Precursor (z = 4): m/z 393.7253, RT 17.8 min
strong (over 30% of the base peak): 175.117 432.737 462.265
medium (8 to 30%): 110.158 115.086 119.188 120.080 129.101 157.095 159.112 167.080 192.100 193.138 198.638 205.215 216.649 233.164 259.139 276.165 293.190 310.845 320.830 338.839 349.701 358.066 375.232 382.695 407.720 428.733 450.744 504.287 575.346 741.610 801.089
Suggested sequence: RAASTKPSTPLSVTR 0.90
PTMs: none; Molecular formula: C66H118N22O22; Share of listed intensity explained: 34%; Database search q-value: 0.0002; Organism: Nitrospira moscoviensis; Observed mass: 1570.872 Da
Fragment assignments:
175.117 y1
259.139 y2-NH3
276.165 y2
375.232 y3
450.744 b9²⁺
462.265 y4
575.346 y5

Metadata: The biological material was derived from Nitrospira moscoviensis. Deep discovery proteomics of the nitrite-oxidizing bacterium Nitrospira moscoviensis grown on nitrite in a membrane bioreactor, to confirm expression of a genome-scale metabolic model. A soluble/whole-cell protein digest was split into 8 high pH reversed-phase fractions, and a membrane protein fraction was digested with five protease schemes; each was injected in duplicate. The sample: run type: fraction series; strain: M-1; genome: NZ_CP011801.1; material: cells; medium: NOB mineral salts medium with nitrite; setting: membrane bioreactor, steady state; extract: soluble protein fraction, high pH reversed-phase fractionated; fraction: high pH fraction 6. The proteins had been digested by trypsin. Measurements were performed with Q Exactive as the instrument.